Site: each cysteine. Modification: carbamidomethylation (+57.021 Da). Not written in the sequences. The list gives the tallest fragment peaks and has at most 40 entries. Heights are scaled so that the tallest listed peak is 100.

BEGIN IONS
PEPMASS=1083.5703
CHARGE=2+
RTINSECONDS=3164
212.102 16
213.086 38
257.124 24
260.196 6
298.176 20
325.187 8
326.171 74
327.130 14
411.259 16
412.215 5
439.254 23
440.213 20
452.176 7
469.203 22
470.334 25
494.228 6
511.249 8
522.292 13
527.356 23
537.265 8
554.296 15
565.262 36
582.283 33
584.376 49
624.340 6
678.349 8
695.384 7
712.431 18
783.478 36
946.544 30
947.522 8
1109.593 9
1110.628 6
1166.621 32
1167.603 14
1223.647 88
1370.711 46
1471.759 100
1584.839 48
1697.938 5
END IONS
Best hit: AANPDIITFGGYYAQGGPLLK (0.99)
Modified residues: none; Chemical formula: C101H152N24O29; Calculated monoisotopic mass: 2165.1157 Da; Precursor mass error: +4.8 ppm; Source protein: Branched-chain amino acid ABC transporter periplasmic protein (RAM_31480, A0A9R0UBG1); Residues: 220-240
Fragment annotation:
internal NP: 212.102
internal PD: 213.086
b3: 257.124
y2: 260.196
internal GGPL: 325.187
internal PDI: 326.171
internal NPD: 327.130
internal PDII: 439.254
internal NPDI: 440.213
b5-17: 452.176
b5: 469.203
y4: 470.334
y5: 527.356
a6: 554.296
b6-17: 565.262
b6: 582.283
y6: 584.376
b7-17: 678.349
b7: 695.384
y7: 712.431
y8: 783.478
y9: 946.544
y10: 1109.593
y11: 1166.621
y12: 1223.647
y13: 1370.711
y14: 1471.759
y15: 1584.839
y16: 1697.938

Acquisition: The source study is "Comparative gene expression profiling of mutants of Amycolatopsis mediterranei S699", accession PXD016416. The biological source of the sample is Amycolatopsis mediterranei S699. The enzyme used for digestion was trypsin. Measurements were performed with Q Exactive as the instrument.